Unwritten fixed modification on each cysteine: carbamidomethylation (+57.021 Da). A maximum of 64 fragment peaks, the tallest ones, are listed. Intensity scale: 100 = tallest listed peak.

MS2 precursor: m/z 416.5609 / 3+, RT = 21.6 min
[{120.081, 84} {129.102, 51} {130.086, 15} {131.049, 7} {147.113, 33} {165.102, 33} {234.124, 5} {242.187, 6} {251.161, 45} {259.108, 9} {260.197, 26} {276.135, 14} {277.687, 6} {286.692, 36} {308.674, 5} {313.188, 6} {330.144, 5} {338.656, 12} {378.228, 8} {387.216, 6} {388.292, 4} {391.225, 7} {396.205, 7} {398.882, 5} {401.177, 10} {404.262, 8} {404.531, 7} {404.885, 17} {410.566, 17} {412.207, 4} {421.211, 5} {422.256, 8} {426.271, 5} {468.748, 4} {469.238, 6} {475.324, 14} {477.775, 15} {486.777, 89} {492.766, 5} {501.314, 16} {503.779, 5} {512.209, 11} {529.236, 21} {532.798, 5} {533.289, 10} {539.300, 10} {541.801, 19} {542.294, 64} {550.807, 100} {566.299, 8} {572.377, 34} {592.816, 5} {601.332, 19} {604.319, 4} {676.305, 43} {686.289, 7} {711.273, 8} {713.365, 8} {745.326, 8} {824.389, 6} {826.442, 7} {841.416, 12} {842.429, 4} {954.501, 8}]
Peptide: FQERDPSKIK
Posterior probability: 0.90
Other possibilities: none found
Formula: C55H90N16O17 | Protein: Glyceraldehyde-3-phosphate dehydrogenase (GAPDH, P04406) | Location: 77-86 | Protein's organism: Homo sapiens | Order not shown by the fragments: R4-D5
Identified fragments: 120.081 immonium F | 129.102 y1-H2O | 130.086 y1-NH3 | 147.113 y1 | 242.187 y2-H2O | 259.108 b2-NH3 | 260.197 y2 | 276.135 b2 | 277.687 y5-H2O²⁺ | 286.692 y5²⁺ | 313.188 int(PSK) | 330.144 b5-NH3²⁺ | 338.656 b5²⁺ | 388.292 y3 | 401.177 int(ERD) | 422.256 y7²⁺ | 426.271 int(PSKI) | 475.324 y4 | 477.775 y8-H2O²⁺ | 486.777 y8²⁺ | 529.236 int(QERD) | 541.801 y9-H2O²⁺ | 542.294 y9-NH3²⁺ | 550.807 y9²⁺ | 572.377 y5 | 676.305 b5

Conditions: The sample comes from Homo sapiens. Fragmentation type: HCD.